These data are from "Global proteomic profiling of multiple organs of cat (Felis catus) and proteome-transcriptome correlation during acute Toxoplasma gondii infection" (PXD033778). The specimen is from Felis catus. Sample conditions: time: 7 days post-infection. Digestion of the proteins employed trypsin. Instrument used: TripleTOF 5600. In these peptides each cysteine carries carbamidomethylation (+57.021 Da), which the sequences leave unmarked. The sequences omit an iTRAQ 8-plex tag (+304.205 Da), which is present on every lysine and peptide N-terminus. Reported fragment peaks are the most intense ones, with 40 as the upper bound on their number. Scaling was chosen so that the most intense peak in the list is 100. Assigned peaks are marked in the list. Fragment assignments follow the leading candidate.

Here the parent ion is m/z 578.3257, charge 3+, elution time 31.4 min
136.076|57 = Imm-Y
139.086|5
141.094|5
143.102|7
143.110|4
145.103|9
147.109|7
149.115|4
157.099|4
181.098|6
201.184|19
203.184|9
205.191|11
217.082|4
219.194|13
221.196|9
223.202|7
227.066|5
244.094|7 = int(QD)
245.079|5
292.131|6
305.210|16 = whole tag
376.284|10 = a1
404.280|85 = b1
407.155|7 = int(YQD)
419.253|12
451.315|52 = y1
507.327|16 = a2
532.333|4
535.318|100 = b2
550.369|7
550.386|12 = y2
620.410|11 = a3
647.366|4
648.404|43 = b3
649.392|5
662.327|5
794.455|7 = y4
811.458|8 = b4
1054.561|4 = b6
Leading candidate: VMIYQDEVK
Confidence in the match: secure, 99%
Alternatives: none found
Molecular formula: C64[13C]14H129N17[15N]2O22S | Calculated mass: 1731.9691 Da | Precursor mass error: -8.0 ppm | Matched intensity: 71% | Cleavages seen: 8 of 8 | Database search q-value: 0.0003 | Source protein: Caveolae associated protein 1 (CAVIN1, A0ABI7WNE3) | Protein positions: 153-161 | Observed mass: 1731.955 Da | Residues whose order the peaks leave open: none